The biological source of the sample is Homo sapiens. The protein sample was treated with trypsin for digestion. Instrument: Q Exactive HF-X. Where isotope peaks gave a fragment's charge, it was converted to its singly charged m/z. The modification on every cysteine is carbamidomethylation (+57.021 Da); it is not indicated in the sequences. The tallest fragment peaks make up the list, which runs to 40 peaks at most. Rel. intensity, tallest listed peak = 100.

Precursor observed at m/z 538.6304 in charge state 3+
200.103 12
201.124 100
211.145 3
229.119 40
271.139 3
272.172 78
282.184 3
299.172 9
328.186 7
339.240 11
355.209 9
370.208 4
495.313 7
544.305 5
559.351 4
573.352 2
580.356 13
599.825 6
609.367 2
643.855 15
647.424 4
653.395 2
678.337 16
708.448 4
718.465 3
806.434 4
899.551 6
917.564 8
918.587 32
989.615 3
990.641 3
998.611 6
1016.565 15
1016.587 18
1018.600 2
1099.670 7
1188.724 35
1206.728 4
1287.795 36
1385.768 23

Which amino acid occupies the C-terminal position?
Arginine [R].

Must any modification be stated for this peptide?
Yes (phosphorylation on T12).

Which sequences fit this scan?
#1 DLVAQAPLKPKT[+79.9663]PR | firm, 99%

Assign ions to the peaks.
200.103 -> internal AQ, 201.124 -> a2, 211.145 -> internal PL, 229.119 -> b2, 271.139 -> internal AQA, 272.172 -> y2, 282.184 -> internal APL, 299.172 -> internal VAQ, 328.186 -> b3, 339.240 -> internal PLK, 355.209 -> y3-H3PO4, 370.208 -> internal VAQA, 495.313 -> y9-H3PO4 2+, 544.305 -> y9 2+, 559.351 -> y10-H3PO4 2+, 580.356 -> y5-H3PO4, 599.825 -> y10-NH3 2+, 643.855 -> y11 2+, 678.337 -> y5, 708.448 -> y6-H3PO4, 806.434 -> y6, 918.587 -> y8-H3PO4, 989.615 -> y9-H3PO4, 1016.565 -> y8, 1016.587 -> b10-NH3, 1188.724 -> y11-H3PO4, 1287.795 -> y12-H3PO4, 1385.768 -> y12

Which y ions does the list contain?
y2, y5, y6, y8, y9, y11 and y12.

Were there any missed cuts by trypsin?
It contains 1, located after K11.

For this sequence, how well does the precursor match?
Calc. m/z 538.6307, error -0.5 ppm.

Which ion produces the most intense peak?
For m/z 201.124, the assignment is a2: the first 2 residues (DL), charge 1+, minus CO.